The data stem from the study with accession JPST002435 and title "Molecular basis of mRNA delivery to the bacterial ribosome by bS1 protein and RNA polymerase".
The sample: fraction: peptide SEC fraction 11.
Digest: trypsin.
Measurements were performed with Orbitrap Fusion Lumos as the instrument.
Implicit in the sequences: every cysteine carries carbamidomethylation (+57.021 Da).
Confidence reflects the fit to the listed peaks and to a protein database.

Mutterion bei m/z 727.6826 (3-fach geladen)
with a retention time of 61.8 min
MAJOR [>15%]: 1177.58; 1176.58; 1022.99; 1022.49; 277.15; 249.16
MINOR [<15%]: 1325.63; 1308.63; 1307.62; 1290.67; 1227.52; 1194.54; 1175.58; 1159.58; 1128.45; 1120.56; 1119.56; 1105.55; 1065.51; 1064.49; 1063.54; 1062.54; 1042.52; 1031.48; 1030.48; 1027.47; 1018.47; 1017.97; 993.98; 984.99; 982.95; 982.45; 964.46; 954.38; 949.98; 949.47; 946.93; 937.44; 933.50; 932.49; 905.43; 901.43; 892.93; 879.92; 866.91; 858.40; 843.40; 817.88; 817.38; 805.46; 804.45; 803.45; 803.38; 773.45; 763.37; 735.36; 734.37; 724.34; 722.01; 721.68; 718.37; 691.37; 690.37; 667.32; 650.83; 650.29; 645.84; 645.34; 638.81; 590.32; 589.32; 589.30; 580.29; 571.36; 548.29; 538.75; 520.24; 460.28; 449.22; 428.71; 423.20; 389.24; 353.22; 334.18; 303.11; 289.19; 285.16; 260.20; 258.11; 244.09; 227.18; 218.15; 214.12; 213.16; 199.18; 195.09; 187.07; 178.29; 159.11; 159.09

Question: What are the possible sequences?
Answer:
#1 HGLDNYRGYSLGNWVCAAK [99%]

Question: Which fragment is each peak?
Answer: 159.09 (imm W); 195.09 (b2); 218.15 (y2); 285.16 (internal LGN); 289.19 (y3); 303.11 (internal CAA); 423.20 (b4); 428.71 (b7++); 449.22 (y4); 538.75 (b9++); 548.29 (y5); 638.81 (b11++); 667.32 (b12++); 721.68 (parent-H2O+++); 722.01 (parent-NH3+++); 724.34 (b13++); 734.37 (y6); 817.38 (b14++); 817.88 (b14++ iso1); 858.40 (b15-NH3++); 866.91 (b15++); 879.92 (y15++); 905.43 (y8); 937.44 (y16++); 946.93 (b16++); 982.45 (b17++); 982.95 (b17++ iso1); 993.98 (y17++); 1017.97 (b18++); 1018.47 (b18++ iso1); 1022.49 (y18++); 1022.99 (y18++ iso1); 1105.55 (y10); 1307.62 (y12-H2O); 1308.63 (y12-H2O iso1); 1325.63 (y12)

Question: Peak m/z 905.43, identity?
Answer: That peak, m/z 905.43, is y8: the last 8 residues (GNWVCAAK), charge 1+.

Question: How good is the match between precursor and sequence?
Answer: The expected m/z is 727.6813, making the error +1.7 ppm.

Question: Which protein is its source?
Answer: Lysozyme C (LYZ, P00698, Gallus gallus), residues 33 to 51.

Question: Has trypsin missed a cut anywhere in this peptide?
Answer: The missed-cleavage count is 1, with no cut after R7.